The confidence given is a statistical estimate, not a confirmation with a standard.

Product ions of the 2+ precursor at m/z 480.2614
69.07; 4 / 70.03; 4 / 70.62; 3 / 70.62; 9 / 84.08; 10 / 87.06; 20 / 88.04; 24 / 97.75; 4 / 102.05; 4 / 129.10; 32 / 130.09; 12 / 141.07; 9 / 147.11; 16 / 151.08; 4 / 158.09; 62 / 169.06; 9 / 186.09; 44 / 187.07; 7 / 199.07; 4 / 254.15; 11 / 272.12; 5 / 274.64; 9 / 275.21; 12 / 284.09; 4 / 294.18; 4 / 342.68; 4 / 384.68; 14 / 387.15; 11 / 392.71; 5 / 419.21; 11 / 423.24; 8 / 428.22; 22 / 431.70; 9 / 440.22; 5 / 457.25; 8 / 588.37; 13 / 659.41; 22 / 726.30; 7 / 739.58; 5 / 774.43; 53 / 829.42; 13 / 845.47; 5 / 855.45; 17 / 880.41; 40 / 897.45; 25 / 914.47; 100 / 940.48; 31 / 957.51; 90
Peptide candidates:
- NADAAEIKK, probability 0.99
Chemical formula: C40H70N12O15 | Precursor error: -0.1 ppm | Explained intensity: 43% | Bonds covered: 6 of 8 | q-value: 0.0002 | Protein's organism: Flavobacterium johnsoniae | Precursor neutral mass: 958.508 Da | Residues the ladder does not order: A5-I7
Interpreted peaks: 84.08 = immonium K-NH3, 87.06 = a1, 88.04 = immonium D, 102.05 = immonium E, 129.10 = y1-H2O, 130.09 = y1-NH3, 147.11 = y1, 158.09 = a2, 169.06 = b2-NH3, 186.09 = b2, 272.12 = int(AAE), 275.21 = y2, 284.09 = b3-NH3, 387.15 = int(DAAE), 423.24 = y8^2, 588.37 = y5, 659.41 = y6, 774.43 = y7, 845.47 = y8

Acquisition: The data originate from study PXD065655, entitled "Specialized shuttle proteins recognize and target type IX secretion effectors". Derived from Flavobacterium johnsoniae. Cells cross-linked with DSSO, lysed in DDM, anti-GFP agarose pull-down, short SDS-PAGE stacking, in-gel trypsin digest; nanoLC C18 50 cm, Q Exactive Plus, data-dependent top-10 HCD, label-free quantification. Experimental condition: strain: CJ1827 (streptomycin-resistant derivative of ATCC 17061); material: cell lysate; medium: Casitone Yeast Extract (CYE); extract: anti-GFP co-immunoprecipitation after DSSO cross-linking. Peptides were produced with trypsin as the protease. Note that the instrument was Q Exactive Plus. Fragments with a clear isotope pattern were recalculated as singly charged ions.